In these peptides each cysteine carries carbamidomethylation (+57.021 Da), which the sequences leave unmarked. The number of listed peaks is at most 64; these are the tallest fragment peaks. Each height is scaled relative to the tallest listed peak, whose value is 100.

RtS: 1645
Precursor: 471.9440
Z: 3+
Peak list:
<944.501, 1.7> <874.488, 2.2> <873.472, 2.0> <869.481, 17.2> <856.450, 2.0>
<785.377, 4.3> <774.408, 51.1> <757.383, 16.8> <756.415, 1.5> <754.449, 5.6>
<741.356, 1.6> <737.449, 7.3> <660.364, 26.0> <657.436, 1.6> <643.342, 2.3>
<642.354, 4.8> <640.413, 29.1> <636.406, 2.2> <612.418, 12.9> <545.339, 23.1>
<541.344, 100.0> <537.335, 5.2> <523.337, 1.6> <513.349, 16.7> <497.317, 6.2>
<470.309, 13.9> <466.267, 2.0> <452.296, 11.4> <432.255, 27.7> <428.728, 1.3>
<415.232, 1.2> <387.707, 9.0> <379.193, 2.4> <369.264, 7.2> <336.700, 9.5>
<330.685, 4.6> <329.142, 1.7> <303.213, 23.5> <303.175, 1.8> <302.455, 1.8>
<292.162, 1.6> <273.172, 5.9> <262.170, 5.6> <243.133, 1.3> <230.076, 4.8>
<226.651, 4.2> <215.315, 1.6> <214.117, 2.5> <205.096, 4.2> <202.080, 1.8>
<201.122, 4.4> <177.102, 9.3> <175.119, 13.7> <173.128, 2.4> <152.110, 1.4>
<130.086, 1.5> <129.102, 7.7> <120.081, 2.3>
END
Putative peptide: RLVTAVNDIEKR
Est. probability: 99%
Molecular formula: C60H108N20O19
Monoisotopic mass: 1412.8100 Da
Explained intensity: 86%
Observed mass: 1412.810 Da
Order taken from the database: R1-V3
Marked peaks: y2(2+) = 152.110, int VT-CO = 173.128, y1 = 175.119, int VT = 201.122, int ND-CO = 202.080, int VN = 214.117, b4-H2O(2+) = 226.651, int ND = 230.076, int IE = 243.133, b5-H2O(2+) = 262.170, y4(2+) = 273.172, y2 = 303.213, int VND = 329.142, y5(2+) = 330.685, b3 = 369.264, y6-NH3(2+) = 379.193, y6(2+) = 387.707, y3-NH3 = 415.232, y7-NH3(2+) = 428.728, y3 = 432.255, b4-H2O = 452.296, prec-NH3(3+) = 466.267, b4 = 470.309, a5 = 513.349, b5-H2O = 523.337, b5 = 541.344, y4 = 545.339, a6 = 612.418, b6 = 640.413, y5-H2O = 642.354, y5-NH3 = 643.342, y5 = 660.364, b7 = 754.449, y6-NH3 = 757.383, y6 = 774.408, y7-NH3 = 856.450, b8 = 869.481, y7 = 873.472, y8 = 944.501

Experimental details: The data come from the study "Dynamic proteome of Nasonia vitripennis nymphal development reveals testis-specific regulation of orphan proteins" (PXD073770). Species: Nasonia vitripennis. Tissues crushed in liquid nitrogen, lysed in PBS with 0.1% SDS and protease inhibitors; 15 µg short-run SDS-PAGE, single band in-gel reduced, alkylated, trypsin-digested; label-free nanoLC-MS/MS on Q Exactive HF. Protein cleavage by trypsin. Instrument = Q Exactive HF.